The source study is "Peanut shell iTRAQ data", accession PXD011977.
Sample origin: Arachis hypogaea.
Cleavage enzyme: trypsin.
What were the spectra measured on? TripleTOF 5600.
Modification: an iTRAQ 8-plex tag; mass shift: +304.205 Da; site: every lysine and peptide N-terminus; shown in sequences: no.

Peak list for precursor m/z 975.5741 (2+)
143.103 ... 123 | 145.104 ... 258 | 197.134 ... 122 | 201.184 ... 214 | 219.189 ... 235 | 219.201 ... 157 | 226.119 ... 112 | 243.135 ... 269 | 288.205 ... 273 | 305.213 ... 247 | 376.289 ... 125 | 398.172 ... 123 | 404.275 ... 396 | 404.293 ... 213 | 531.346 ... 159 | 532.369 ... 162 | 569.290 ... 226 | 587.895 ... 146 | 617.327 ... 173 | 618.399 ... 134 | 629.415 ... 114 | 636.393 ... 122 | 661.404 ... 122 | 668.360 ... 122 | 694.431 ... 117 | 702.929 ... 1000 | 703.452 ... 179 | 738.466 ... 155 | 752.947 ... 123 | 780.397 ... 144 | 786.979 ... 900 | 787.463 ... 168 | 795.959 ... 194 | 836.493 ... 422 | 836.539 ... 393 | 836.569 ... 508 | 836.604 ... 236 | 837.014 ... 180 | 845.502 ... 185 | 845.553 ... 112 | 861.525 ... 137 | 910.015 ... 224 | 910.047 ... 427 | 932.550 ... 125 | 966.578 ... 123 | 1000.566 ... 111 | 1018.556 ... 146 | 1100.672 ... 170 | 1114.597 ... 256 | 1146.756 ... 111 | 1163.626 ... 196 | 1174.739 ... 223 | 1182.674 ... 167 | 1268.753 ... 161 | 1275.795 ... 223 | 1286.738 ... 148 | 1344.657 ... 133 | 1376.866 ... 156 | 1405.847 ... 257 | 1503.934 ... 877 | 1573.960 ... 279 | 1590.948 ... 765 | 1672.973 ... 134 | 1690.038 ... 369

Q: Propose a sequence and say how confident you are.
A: VKPQLTEVSVEI, secure

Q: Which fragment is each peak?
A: {"226.119": "int. PQ", "243.135": "y2-H2O", "305.213": "whole tag", "376.289": "a1", "404.275": "b1", "569.290": "int. PQLTE", "629.415": "b6-H2O(2+)", "668.360": "int. PQLTEV", "694.431": "b7-NH3(2+)", "702.929": "b7(2+)", "786.979": "b9-H2O(2+)", "787.463": "b9-NH3(2+)", "836.569": "b2", "837.014": "b10-NH3(2+)", "845.502": "b10(2+)", "910.047": "b11(2+)", "966.578": "p-H2O(2+)", "1114.597": "y10", "1275.795": "b6", "1503.934": "b8", "1573.960": "b9-NH3", "1590.948": "b9", "1672.973": "b10-NH3", "1690.038": "b10"}

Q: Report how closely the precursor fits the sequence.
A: Since the calculated m/z is 975.5902, the error works out to -16.5 ppm.

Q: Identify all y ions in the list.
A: y10.